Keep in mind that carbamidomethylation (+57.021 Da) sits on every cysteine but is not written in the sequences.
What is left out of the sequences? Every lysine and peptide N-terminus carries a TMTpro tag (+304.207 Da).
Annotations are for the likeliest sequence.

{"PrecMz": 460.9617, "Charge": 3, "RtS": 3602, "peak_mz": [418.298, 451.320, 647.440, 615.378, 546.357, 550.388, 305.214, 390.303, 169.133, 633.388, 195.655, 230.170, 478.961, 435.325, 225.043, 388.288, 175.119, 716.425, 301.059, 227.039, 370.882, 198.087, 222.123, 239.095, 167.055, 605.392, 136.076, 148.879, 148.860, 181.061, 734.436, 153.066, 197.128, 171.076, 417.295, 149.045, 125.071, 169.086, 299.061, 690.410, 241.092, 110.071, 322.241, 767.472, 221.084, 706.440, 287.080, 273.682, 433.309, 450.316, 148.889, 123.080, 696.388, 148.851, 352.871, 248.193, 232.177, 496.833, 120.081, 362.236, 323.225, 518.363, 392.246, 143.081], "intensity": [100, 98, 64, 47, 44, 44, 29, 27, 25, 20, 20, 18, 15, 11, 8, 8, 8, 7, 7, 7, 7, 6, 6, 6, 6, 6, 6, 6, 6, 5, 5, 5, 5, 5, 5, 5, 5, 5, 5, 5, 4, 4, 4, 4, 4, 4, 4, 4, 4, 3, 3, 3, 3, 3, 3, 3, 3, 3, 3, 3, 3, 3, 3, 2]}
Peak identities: 451.320 y1, 550.388 y2, 647.440 y3, 418.298 b1, 546.357 b2, 633.388 b3, 734.436 b4, 433.309 y1-H2O, 615.378 b3-H2O, 716.425 b4-H2O, 390.303 a1, 518.363 a2, 605.392 a3, 706.440 a4, 169.133 int. PV-CO, 197.128 int. PV, 305.214 whole tag
What it could be: {"IQSTPVK": "99%"}
PTMs: only the fixed ones | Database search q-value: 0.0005 | From protein: Ras-related protein Rab-1A (Rab1a, P62821) | Taxon: Mus musculus | Precursor neutral mass: 1379.863 Da

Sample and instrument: Sampled organism(s): Mus musculus. Sample details: material: chondrocytes; extract: phosphopeptide enriched (Fe-NTA); fraction: 12. Proteins were digested with trypsin. For these measurements the instrument was Orbitrap Fusion Lumos.